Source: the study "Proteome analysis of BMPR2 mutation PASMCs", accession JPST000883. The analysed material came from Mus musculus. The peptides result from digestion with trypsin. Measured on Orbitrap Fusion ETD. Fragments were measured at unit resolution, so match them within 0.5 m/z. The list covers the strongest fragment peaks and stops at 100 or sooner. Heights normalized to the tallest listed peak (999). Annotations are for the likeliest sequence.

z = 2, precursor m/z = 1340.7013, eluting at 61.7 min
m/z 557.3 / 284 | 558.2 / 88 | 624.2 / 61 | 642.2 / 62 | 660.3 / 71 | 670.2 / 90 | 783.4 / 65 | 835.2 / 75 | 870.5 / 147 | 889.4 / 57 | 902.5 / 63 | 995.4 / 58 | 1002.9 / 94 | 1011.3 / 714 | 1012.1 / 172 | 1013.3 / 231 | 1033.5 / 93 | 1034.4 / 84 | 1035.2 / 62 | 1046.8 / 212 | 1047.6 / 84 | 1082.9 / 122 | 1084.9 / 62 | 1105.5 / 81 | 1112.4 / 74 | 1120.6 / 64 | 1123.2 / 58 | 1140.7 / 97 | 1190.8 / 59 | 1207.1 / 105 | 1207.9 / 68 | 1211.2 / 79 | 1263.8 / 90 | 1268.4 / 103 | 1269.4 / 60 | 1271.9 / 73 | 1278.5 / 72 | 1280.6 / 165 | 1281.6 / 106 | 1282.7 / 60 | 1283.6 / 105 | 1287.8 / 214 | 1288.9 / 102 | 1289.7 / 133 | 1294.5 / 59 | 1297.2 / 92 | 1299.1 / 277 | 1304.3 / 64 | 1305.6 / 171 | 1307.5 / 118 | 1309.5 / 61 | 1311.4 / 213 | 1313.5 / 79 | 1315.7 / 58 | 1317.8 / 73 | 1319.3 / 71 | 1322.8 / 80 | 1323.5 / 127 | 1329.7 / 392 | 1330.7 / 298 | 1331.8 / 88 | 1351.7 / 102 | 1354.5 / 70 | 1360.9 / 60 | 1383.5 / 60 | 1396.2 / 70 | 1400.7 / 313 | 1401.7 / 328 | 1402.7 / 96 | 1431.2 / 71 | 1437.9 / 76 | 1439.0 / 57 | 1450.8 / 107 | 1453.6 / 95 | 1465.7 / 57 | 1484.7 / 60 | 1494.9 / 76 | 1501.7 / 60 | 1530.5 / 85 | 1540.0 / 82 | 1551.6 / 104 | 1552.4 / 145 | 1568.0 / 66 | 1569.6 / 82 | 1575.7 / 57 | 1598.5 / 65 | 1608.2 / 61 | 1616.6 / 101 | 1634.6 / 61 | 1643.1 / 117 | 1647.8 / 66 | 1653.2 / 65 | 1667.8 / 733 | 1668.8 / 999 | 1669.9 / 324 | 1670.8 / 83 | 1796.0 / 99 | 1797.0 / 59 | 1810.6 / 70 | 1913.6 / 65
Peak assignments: {"y(5)": 557.3, "y(7) +LI": 783.4, "y(8) +S": 870.5, "y(9) +Y": 1033.5, "y(12) +PQA": 1329.7, "y(13) +A": 1400.7, "y(16) +PGL": 1667.8, "y(17) +Q": 1796.0, "y(19)++ +PQ": 1011.3, "b(7)": 660.3, "b(10) +PQQ": 1013.3, "b(13) +PGL": 1280.6, "b(14) +A": 1351.7, "b(17) +PQA": 1647.8, "b(7)-H2O": 642.2, "b(10)-H2O": 995.4, "y(5) isotope": 558.2, "b(13) isotope": 1281.6, "y(12) isotope": 1330.7, "y(13) isotope": 1401.7, "y(17) isotope": 1797.0}
Sequence: TLSSEAAPQQPGLAPQAYSLIGPEVR
Confidence: probable
PTMs: none; Monoisotopic mass: 2679.3868 Da; Precursor mass error: +0.5 ppm; Share of listed intensity explained: 35%; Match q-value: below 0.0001; Protein match: CXADR-like membrane protein (Clmp, Q8R373); Taxon: Mus musculus; Neutral mass: 2679.388 Da